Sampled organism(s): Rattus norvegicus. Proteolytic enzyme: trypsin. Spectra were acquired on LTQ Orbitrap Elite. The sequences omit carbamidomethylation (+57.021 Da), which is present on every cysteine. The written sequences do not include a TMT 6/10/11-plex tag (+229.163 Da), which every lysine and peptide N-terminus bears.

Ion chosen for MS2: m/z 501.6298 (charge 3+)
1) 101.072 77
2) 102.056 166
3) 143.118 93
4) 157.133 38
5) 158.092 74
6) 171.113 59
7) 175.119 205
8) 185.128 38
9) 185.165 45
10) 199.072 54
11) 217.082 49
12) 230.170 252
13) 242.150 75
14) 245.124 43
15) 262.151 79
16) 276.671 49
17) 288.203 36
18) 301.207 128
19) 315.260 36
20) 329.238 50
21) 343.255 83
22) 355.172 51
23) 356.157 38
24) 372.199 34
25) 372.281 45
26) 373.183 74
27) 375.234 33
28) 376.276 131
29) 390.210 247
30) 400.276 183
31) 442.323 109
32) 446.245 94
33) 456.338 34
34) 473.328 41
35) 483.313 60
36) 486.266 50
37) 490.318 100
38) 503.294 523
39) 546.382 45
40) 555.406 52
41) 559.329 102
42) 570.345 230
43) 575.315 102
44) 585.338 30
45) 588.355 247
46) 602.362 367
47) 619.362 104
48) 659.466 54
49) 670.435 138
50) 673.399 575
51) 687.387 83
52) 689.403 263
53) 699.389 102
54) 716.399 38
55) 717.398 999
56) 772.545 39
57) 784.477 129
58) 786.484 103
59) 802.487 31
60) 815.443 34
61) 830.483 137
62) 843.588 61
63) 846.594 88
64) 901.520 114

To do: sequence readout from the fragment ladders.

A precursor at m/z 501.6298 with charge 3+ means a neutral mass of 1501.868 Da.

y series, C-terminal end first, starting from the mass of water plus a proton (19.018):
y1 175.119: +156.101 = R
y2 262.151: +87.032 = S
y3 390.210: +128.059 = Q
y4 503.294: +113.084 = L/I
y5 602.362: +99.068 = V
y6 673.399: +71.037 = A
y7 786.484: +113.085 = L/I
What remains between the final y ion and the whole peptide (MH+)? 716.39 = a gap, not read here

b series | from N-terminus | start H+ (1.007):
b1 301.207: +300.200 = A with the terminal +229.16
b2 400.276: +99.069 = V
b4 588.355: +188.079 = possibly G + M, or S + T
b5 717.398: +129.043 = E
b6 830.483: +113.085 = L/I
b7 901.520: +71.037 = A

Together the steps give AV[188.079]ELAVLQSR, with each open stretch written as its mass. Mass does not tell L from I, so L stands for either.

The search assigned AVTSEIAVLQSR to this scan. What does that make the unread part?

188.079 = TS (calculated 188.080)
Peptide mass: 1501.867 Da (calculated).

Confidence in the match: 99%
Fragment assignments: {"imm Q": 101.072, "imm E": 102.056, "int. AV-28": 143.118, "int. IA-28": 157.133, "y1-17": 158.092, "int. AV": 171.113, "y1": 175.119, "int. IA": 185.128, "int. SE-18": 199.072, "int. SE": 217.082, "cleaved tag": 230.170, "int. LQ": 242.150, "y2-17": 245.124, "y2": 262.151, "b1": 301.207, "y3-18": 372.199, "a2": 372.281, "y3-17": 373.183, "y3": 390.210, "b2": 400.276, "a3": 473.328, "b3-18": 483.313, "y4-17": 486.266, "y4": 503.294, "b4-18": 570.345, "y5-17": 585.338, "b4": 588.355, "y5": 602.362, "y6": 673.399, "a5": 689.403, "b5-18": 699.389, "b5": 717.398, "y7": 786.484, "a6": 802.487, "b6": 830.483, "b7": 901.520}